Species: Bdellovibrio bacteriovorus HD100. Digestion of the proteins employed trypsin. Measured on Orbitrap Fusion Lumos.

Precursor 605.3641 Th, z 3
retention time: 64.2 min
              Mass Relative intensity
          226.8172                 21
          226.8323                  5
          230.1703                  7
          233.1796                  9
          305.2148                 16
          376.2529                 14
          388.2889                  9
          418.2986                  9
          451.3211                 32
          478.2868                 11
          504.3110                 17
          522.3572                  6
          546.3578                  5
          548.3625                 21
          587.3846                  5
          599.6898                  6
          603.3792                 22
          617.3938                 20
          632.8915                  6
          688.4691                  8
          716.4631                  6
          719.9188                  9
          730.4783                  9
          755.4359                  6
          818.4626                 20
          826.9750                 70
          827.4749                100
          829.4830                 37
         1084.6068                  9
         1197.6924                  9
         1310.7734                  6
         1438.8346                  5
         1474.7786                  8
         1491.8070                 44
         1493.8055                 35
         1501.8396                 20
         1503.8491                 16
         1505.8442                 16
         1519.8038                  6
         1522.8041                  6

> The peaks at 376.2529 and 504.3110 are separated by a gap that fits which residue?
They sit 128.0581 apart, and that matches glutamine (Q) (residue mass 128.0586).

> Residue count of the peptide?
Residues: 10.

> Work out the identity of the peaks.
y5++ 478.29
y6 1084.61
y7 1197.69
y8 1310.77
y9 1438.83
y9++ 719.92
b1 376.25
b2 504.31
b3 617.39
b4 730.48
parent-NH3+++ 599.69
intact tag 305.21

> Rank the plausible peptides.
[TMTpro]-AQLLENSFK[TMTpro]R
Assignment confidence: 99%

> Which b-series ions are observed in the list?
b1, b2, b3 and b4.

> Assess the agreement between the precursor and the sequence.
Expected m/z 605.3642; deviation -0.1 ppm.

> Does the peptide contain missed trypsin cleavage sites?
Cleavage was missed after K9, for a total of 1.